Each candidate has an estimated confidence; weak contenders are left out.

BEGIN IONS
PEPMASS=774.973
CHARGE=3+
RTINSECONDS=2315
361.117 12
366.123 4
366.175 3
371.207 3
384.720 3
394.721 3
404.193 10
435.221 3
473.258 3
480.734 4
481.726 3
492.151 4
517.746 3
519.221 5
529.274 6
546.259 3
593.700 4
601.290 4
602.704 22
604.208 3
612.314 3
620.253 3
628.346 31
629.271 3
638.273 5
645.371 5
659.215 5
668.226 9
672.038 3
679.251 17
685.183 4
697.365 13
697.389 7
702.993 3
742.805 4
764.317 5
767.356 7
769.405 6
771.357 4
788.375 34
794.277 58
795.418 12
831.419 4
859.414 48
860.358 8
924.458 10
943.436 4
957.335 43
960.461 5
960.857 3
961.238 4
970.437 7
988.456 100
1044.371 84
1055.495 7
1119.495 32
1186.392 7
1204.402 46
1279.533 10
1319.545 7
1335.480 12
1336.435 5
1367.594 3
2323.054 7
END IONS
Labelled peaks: int(C[Carbamidomethyl]AE) (361.117); y3 (404.193); y4 (519.221); b5 (529.274); y9-H2O++ (593.700); y9++ (602.704); b6 (628.346); y10-H2O++ (659.215); y10++ (668.226); y5 (679.251); b7 (788.375); y6 (794.277); b8-CH4SO (795.418); a8 (831.419); b8 (859.414); b9-CH4SO (924.458); y7 (957.335); a9 (960.461); b9-H2O (970.437); b9 (988.456); y8 (1044.371); b10-CH4SO (1055.495); b10 (1119.495); y9-H2O (1186.392); y9 (1204.402); b11 (1279.533)
Matches:
#1 KPM[Oxidation]VGVC[Carbamidomethyl]AEMC[Carbamidomethyl]SYDC[Carbamidomethyl]DC[Carbamidomethyl]PK, 99%
Mods: oxidation on M3, carbamidomethylation on C7, carbamidomethylation on C11, carbamidomethylation on C15 and carbamidomethylation on C17 | Calculated mass: 2321.8917 Da | Bond coverage: 12 of 18 | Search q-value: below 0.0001 | Source protein: Perlwapin-like (LOC113077913, A0A6P6NCN4) | Observed mass: 2321.897 Da | Residues whose order the peaks leave open: K1-G5, C17-K19

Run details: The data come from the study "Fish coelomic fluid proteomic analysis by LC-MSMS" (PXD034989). Proteolysis: trypsin. MS instrument: timsTOF Pro.